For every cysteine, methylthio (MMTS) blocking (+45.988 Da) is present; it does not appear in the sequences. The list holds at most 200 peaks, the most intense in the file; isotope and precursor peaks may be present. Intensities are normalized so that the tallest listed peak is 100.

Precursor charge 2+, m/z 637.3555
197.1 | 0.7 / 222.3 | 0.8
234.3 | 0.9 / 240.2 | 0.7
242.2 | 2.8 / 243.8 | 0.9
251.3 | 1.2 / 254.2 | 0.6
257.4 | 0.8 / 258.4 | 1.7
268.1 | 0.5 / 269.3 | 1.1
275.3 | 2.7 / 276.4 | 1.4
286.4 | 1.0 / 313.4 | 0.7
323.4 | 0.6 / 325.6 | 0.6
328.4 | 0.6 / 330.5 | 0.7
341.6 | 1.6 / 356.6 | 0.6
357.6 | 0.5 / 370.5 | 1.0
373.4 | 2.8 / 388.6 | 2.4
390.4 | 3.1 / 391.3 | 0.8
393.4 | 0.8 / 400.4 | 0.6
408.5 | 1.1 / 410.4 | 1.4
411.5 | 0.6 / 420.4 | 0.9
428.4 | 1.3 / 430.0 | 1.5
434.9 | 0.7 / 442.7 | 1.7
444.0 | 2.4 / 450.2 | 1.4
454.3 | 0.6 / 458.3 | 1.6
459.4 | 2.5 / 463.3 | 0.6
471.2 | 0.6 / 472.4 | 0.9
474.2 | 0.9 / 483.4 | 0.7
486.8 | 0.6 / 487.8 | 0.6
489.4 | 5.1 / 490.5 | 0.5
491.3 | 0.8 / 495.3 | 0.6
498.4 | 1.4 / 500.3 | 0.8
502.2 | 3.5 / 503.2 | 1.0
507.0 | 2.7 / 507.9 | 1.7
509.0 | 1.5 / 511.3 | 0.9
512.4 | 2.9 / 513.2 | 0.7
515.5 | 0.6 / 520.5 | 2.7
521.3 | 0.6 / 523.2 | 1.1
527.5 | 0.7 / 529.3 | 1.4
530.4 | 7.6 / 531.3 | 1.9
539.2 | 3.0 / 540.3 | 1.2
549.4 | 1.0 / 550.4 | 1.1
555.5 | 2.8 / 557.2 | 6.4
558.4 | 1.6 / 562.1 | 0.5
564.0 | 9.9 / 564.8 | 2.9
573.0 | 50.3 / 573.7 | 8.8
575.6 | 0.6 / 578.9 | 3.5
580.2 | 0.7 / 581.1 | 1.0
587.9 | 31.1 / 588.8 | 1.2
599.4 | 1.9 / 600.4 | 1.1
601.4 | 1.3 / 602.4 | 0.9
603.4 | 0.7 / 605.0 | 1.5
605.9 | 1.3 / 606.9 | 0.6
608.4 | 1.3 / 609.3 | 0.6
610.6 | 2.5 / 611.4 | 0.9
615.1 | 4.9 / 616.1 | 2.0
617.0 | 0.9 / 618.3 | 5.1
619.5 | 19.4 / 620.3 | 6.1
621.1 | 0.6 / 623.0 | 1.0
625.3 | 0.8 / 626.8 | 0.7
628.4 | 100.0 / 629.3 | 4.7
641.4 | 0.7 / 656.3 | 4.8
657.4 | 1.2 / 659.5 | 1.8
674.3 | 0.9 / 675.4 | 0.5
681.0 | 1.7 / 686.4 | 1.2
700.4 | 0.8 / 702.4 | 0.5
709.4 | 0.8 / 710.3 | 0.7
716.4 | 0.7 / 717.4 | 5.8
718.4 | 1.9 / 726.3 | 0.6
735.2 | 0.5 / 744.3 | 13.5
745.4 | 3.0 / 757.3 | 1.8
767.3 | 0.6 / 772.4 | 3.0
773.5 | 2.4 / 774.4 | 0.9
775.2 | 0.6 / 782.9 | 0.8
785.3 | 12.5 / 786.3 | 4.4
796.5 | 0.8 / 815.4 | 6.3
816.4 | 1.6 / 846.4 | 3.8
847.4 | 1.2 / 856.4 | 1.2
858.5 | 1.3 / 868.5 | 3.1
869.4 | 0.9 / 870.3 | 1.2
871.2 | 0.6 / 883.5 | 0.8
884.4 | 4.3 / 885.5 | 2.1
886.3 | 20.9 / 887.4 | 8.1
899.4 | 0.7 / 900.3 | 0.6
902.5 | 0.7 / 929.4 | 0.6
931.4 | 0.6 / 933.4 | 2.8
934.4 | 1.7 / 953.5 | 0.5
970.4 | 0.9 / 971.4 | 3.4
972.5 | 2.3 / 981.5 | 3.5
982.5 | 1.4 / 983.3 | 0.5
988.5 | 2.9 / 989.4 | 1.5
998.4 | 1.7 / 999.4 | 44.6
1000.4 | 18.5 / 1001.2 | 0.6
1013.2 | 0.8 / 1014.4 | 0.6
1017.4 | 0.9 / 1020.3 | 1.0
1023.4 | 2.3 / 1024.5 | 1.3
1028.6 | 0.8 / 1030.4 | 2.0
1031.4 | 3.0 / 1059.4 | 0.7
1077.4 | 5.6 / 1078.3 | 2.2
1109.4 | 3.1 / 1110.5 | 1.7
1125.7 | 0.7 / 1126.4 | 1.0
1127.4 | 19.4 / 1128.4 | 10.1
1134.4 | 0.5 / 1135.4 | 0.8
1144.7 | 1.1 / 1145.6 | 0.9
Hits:
1) ERSEIEAALKK | 0.90
Molecular formula: C54H96N16O19
Precursor mass error: -5.7 ppm
Cleavages seen: 9 of 10
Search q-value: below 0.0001
From protein: Multifunctional fusion protein (BEMITA_LOCUS764, A0A7S5HGP2)
Species: Bemisia tabaci
What each peak is:
y2 275.3
y4 459.4
b4 502.2
b4 M+1 503.2
y5 530.4
y5 M+1 531.3
y10-H2O 2+ or b10 2+ 564.0
y10 2+ 573.0
b5 615.1
b5 M+1 616.1
parent-H2O 2+ 628.4
b6 744.3
b6 M+1 745.4
y7 772.4
b7 815.4
b7 M+1 816.4
b8-H2O 868.5
b8-H2O M+1 869.4
y8-NH3 884.4
y8-NH3 M+1 885.5
b8 886.3
b8 M+1 887.4
b9-H2O 981.5
b9-H2O M+1 982.5
y9 988.5
y9 M+1 989.4
b9 999.4
b9 M+1 1000.4
b10-H2O 1109.4
b10-H2O M+1 1110.5
b10 1127.4
b10 M+1 1128.4

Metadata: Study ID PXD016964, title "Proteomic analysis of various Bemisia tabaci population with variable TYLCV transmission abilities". Organism: Bemisia tabaci. Recorded for this sample: material: whole adult insects; medium: cotton seedlings. Protease for the digest: trypsin. Data acquired on LTQ Orbitrap Velos. Fragment m/z values are accurate only to about 0.5.